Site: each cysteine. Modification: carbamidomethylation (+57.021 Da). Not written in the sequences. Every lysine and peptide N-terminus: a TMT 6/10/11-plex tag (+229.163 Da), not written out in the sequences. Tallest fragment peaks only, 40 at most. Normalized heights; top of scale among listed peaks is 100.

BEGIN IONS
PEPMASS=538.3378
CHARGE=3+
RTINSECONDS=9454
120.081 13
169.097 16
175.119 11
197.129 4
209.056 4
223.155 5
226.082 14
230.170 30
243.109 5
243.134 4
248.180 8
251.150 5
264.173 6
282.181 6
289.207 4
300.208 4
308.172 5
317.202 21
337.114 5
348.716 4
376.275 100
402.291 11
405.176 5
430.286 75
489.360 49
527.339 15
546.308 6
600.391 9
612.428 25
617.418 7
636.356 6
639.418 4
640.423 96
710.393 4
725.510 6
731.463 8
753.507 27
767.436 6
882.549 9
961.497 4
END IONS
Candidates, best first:
1) SLPLLENQIK	secure
PTMs: only the fixed ones
Formula: C68[13C]8H131N15[15N]2O20
Error: -3.1 ppm
Bonds covered: 9 of 9
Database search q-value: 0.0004
Protein: Interferon-induced GTP-binding protein Mx1 (MX1, P20591)
Neutral mass: 1611.992 Da
Stretches of unproven order: none
Peak assignments:
* 376.275 = y1
* 640.423 = b4
* 430.286 = b2
* 489.360 = y2
* 230.170 = cleaved tag
* 753.507 = b5
* 612.428 = a4
* 317.202 = b1
* 527.339 = b3
* 402.291 = a2
* 600.391 = y3-NH3
* 882.549 = b6
* 731.463 = y4
* 617.418 = y3
* 725.510 = a5
* 243.109 = int. NQ
* 243.134 = int. LE
* 289.207 = a1

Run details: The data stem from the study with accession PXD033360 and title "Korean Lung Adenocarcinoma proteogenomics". In terms of species, the sample is from Homo sapiens. Sample conditions: material: lung tissue; clinical group: never-smoker lung adenocarcinoma without EGFR or ALK alteration; extract: tryptic peptides, high-pH reversed-phase fraction, global proteome; fraction: 18. Cleavage enzyme: trypsin. MS/MS on Q Exactive, fragmentation by HCD.